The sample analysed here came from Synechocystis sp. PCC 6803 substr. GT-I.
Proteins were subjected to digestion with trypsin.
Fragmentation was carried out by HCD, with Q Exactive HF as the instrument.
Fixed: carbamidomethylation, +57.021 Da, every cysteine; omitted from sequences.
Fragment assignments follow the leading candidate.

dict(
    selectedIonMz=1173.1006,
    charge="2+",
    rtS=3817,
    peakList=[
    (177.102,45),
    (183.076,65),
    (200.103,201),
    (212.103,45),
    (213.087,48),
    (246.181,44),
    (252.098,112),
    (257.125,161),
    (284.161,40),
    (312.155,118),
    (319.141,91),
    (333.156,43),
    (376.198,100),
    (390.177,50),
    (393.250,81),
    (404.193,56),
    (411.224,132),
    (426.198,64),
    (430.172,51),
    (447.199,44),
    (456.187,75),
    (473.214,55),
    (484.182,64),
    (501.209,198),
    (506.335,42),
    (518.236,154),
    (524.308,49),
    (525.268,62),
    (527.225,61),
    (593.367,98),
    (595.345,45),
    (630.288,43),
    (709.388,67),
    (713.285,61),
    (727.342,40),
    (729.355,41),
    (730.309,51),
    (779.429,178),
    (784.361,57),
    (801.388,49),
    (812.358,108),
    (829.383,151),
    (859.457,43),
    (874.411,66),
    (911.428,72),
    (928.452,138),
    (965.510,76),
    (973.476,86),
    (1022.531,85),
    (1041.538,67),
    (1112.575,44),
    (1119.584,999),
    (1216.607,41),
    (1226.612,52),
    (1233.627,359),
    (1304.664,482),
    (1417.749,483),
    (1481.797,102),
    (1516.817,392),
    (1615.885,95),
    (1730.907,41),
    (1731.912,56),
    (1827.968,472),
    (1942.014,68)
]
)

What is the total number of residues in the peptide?
Peptide length = 22 residues.

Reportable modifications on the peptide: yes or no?
The answer is no.

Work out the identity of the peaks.
183.076	b2-17
200.103	b2
212.103	int. NP
213.087	int. PD
246.181	y2
257.125	b3
312.155	int. PDV
319.141	int. GFN
333.156	int. QGF
376.198	a4
393.250	y3
404.193	b4
411.224	int. PDVV
426.198	int. NPDV
430.172	int. GWGE
447.199	int. QGFN
501.209	b5-17
506.335	y4
518.236	b5
524.308	int. PDVVI
527.225	int. PGWGE
593.367	y5
595.345	int. PDVVIA
713.285	b7-17
730.309	b7
779.429	y7
801.388	a8
812.358	b8-17
829.383	b8
911.428	b9-17
928.452	b9
965.510	y8
1022.531	y9
1041.538	b10
1112.575	b11
1119.584	y10
1216.607	y11-17
1226.612	b12
1233.627	y11
1304.664	y12
1417.749	y13
1516.817	y14
1615.885	y15
1730.907	y16
1731.912	y16 M+1
1827.968	y17
1942.014	y18

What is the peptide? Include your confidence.
AQGFNPDVVIANPGWGESLFVK
How sure: 99%

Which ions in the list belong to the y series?
y2, y3, y4, y5, y7, y8, y9, y10, y11, y12, y13, y14, y15, y16, y17 and y18.

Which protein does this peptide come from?
Sll1466 protein (sll1466, P73434), residues 85 to 106.

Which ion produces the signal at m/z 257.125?
Ion: b3. m/z: 257.125. Corresponds to the first 3 residues (AQG), charge 1+.

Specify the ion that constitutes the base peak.
The peak at m/z 1119.584 belongs to y10, i.e. the last 10 residues (PGWGESLFVK), charge 1+.